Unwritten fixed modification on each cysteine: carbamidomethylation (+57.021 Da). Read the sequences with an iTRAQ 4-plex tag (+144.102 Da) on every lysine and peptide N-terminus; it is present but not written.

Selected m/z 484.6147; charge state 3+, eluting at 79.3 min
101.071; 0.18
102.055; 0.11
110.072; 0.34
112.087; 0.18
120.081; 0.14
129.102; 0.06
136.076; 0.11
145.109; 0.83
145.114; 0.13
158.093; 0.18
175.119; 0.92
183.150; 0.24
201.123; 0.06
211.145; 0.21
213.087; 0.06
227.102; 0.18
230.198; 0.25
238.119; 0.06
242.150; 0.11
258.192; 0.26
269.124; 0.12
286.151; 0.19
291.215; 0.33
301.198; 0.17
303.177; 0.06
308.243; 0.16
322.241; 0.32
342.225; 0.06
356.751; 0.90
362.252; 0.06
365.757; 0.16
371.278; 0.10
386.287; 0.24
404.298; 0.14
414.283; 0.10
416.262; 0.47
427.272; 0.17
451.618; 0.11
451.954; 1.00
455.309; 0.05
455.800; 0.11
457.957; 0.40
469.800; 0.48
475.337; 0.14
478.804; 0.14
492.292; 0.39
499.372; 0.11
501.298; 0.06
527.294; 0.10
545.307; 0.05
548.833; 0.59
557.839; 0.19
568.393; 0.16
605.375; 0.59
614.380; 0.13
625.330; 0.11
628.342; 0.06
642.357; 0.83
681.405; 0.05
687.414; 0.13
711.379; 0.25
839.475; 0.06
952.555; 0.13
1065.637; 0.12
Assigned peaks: y1 (175.119) | y2 (303.177) | y3 (416.262) | y4 (545.307) | y5 (642.357) | b1 (258.192) | b2 (371.278) | b3²⁺ (322.241) | y1-NH3 (158.093) | y2-NH3 (286.151) | y4-H2O (527.294) | y5-NH3 (625.330) | y6-H3PO4 (711.379) | y7-H3PO4²⁺ (492.292) | y8-H3PO4²⁺ (548.833) | b4-H3PO4²⁺ (356.751) | b6-H3PO4²⁺ (469.800) | a1 (230.198) | precursor-H3PO4³⁺ (451.954) | internal PE (227.102) | internal IQ (242.150) | internal LK (386.287) | immonium Q (101.071) | immonium E (102.055) | immonium R-NH3 (112.087) | tag ion (145.109)
Best hit: ILKS[+79.9663]PEIQR - 99%
PTMs: phosphorylation on S4 | Elemental formula: C56[13C]6H111N16[15N]2O19P | Theoretical neutral mass: 1450.8153 Da | Explained intensity: 62% | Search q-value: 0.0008 | Order taken from the database: none

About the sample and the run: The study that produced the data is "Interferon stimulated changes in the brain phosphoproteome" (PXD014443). The sample under study is from Mus musculus. Recorded for this sample: material: primary astrocytes; extract: singly phosphorylated peptides; fraction: 2. Proteins were digested with trypsin. The experiment used Q Exactive as its mass spectrometer.